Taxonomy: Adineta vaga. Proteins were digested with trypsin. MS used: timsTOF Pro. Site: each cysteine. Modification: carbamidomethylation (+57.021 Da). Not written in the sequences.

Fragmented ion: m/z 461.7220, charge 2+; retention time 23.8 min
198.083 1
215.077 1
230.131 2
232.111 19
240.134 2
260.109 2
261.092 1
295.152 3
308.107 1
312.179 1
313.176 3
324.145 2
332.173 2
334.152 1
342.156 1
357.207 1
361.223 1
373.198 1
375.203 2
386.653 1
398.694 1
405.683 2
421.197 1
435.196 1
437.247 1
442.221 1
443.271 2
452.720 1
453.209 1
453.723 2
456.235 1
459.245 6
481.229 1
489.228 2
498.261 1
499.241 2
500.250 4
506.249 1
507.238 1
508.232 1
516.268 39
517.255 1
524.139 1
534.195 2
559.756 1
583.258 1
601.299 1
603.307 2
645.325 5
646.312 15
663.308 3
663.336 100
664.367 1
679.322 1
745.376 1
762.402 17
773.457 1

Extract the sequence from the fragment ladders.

The uncharged mass of the precursor at m/z 461.7220 (2+) is 921.429 Da.

Here is the y series, read from the C-terminus and starting from water plus a proton (19.018):
y2 312.179: +293.161 = a gap consistent with H + R
y3 459.245: +147.066 = F
y4 516.268: +57.023 = G
y5 663.336: +147.068 = F
y6 762.402: +99.066 = V
Gap from the last y ion to MH+: 160.03 = C(+57.02)

So far the sequence reads CVFGF{293.161}, with masses in place of the unread parts.

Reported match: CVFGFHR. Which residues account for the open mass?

293.161 Da is HR, whose residues add up to 293.160.
The peptide's calculated mass is 921.428 Da.

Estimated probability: 99%
Peak annotations: 232.11 a2, 260.11 b2, 295.15 y2-NH3, 312.18 y2, 332.17 y5++, 342.16 int(GFH), 373.20 y6-NH3++, 442.22 y3-NH3, 452.72 precursor-H2O++, 453.21 precursor-NH3++, 459.25 y3, 489.23 int(FGFH), 498.26 y4-H2O, 499.24 y4-NH3, 516.27 y4, 646.31 y5-NH3, 663.34 y5, 745.38 y6-NH3, 762.40 y6